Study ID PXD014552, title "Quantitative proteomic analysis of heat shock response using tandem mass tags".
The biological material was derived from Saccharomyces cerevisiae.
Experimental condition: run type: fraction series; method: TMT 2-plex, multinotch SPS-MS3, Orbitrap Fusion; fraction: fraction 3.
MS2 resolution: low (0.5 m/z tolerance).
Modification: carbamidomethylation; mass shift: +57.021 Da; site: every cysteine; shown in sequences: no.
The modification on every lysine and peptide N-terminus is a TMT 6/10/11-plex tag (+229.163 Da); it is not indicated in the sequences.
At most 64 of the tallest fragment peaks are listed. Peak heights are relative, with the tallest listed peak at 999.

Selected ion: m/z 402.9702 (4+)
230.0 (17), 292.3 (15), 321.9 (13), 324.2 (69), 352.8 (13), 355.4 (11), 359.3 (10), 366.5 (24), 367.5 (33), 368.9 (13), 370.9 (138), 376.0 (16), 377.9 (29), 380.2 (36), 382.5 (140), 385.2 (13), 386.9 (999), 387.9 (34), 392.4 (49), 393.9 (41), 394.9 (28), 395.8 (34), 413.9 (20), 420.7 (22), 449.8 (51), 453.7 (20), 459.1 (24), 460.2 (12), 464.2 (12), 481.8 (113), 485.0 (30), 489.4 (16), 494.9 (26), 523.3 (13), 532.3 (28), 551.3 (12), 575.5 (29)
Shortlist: not identified
Measured neutral mass: 1607.852 Da